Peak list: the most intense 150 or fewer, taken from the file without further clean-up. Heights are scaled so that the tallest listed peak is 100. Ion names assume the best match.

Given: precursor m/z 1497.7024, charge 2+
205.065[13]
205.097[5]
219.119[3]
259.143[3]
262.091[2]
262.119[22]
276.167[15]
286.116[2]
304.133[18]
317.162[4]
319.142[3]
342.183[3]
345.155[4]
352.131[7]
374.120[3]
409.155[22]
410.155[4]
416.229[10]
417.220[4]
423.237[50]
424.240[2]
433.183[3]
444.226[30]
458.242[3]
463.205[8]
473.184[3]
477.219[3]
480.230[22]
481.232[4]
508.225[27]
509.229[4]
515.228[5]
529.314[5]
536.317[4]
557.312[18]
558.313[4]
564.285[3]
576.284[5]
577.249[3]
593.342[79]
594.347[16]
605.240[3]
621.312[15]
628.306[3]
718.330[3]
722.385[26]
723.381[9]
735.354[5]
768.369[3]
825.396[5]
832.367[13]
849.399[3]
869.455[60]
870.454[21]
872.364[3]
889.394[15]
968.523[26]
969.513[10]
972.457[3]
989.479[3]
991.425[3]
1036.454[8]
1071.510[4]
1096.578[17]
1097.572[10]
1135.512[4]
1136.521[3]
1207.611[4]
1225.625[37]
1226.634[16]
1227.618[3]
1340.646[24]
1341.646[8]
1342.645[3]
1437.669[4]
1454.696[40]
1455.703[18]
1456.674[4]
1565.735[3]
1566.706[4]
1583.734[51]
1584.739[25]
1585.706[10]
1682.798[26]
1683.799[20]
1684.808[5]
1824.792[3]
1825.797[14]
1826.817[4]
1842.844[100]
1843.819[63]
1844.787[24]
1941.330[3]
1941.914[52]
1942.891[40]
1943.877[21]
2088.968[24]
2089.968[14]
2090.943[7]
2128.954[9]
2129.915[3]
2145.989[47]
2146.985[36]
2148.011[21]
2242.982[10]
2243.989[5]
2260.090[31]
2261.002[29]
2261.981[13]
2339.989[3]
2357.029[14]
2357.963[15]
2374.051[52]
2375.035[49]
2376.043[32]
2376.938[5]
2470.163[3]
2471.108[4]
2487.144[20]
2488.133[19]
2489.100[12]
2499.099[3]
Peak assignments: 276.17 y2 +TR | 423.24 y3 +F | 536.32 y4 +I | 593.34 y5 +G | 722.39 y6 +E | 869.46 y7 +F | 968.52 y8 +V | 1096.58 y9 +Q | 1225.63 y10 +E | 1340.65 y11 +D | 1454.70 y12 +N | 1583.73 y13 +E | 1682.80 y14 +V | 1842.84 y15 +C(cam) | 1941.91 y16 +V | 2088.97 y17 +F | 2145.99 y18 +G | 2374.05 y20 +NN | 2487.14 y21 +I | 205.10 b2 +GF | 262.12 b3 +G | 409.16 b4 +M(ox) | 508.23 b5 +V | 621.31 b6 +I | 735.35 b7 +N | 849.40 b8 +N | 259.14 y2-17 | 1207.61 y10-18 | 1437.67 y12-17 | 1565.74 y13-18 | 1566.71 y13-17 | 1825.80 y15-17 | 2128.95 y18-17 | 2242.98 y19-17 | 2357.03 y20-17 | 2470.16 y21-17 | 345.16 b4-64 | 444.23 b5-64 | 557.31 b6-64 | 718.33 b7-17 | 832.37 b8-17 | 889.39 b9-17 | 989.48 b10-64 | 1036.45 b10-17 | 1135.51 b11-17 | 480.23 a5 | 205.07 int GM(ox) | 286.12 int NNG | 304.13 int GM(ox)V | 319.14 int NGF | 352.13 int FGM(ox) | 417.22 int GM(ox)VI | 433.18 int NNGF | 410.16 b4 isotope | 424.24 y3 isotope | 481.23 a5 isotope | 509.23 b5 isotope | 558.31 b6-64 isotope | 594.35 y5 isotope | 870.45 y7 isotope | 1097.57 y9 isotope | 1136.52 b11-17 isotope | 1226.63 y10 isotope | 1341.65 y11 isotope | 1342.65 y11 2nd isotope | 1455.70 y12 isotope | 1584.74 y13 isotope | 1683.80 y14 isotope | 1684.81 y14 2nd isotope | 2089.97 y17 isotope | 2146.99 y18 isotope | 2243.99 y19-17 isotope | 2375.04 y20 isotope | 2376.04 y20 2nd isotope | 2488.13 y21 isotope
What it could be:
- GFGM(ox)VINNGFVC(cam)VENDEQVFEGIFTR | near certain
Molecular formula: C132H196N34O42S2
Calculated mass: 2993.3688 Da
Precursor mass error: +7.2 ppm
Bond coverage: 23 of 25
Protein: Cyclic di-AMP receptor B (darB, O31698)
Protein positions: 106-131
Observed mass: 2993.390 Da
Order not shown by the fragments: G1-F2, T25-R26

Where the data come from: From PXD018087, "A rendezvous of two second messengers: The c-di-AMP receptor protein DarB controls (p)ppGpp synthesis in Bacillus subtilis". The biological material was derived from Bacillus subtilis subsp. subtilis str. 168. Protease for the digest: trypsin. Fragmented using HCD.